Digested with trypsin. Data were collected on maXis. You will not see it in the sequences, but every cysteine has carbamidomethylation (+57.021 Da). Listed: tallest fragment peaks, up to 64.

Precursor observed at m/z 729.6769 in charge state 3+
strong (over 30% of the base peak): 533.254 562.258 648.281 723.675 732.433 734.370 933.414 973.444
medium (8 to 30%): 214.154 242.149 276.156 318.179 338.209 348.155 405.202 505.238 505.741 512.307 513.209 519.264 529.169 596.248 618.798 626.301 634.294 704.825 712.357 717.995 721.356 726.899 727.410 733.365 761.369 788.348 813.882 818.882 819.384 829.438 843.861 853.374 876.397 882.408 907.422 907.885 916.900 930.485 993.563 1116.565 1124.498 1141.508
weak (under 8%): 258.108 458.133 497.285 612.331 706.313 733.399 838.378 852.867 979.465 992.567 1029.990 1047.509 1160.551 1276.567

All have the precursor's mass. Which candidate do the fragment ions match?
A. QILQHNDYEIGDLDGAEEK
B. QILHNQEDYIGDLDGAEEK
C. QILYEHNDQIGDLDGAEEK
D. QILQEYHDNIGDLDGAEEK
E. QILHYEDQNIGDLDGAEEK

D fits best.

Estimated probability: 99%
Explained peaks: 214.154 [a2]; 242.149 [b2]; 258.108 [int QE]; 276.156 [y2]; 338.209 [b3-NH3]; 405.202 [y3]; 505.238 [b8-H2O++]; 505.741 [b8-NH3++]; 533.254 [y5]; 562.258 [b9-H2O++]; 612.331 [b5]; 618.798 [b10-H2O++]; 648.281 [y6]; 704.825 [b12-H2O++]; 723.675 [precursor-H2O+++]; 761.369 [y7]; 788.348 [y14++]; 818.882 [b14-H2O++]; 819.384 [b14-NH3++]; 843.861 [y15-H2O++]; 852.867 [y15++]; 853.374 [y15++ isotope]; 876.397 [y8]; 907.885 [y16-H2O++]; 916.900 [y16++]; 933.414 [y9]; 973.444 [y17++]; 1029.990 [y18++]; 1124.498 [b9-NH3]; 1141.508 [b9]; 1160.551 [y11]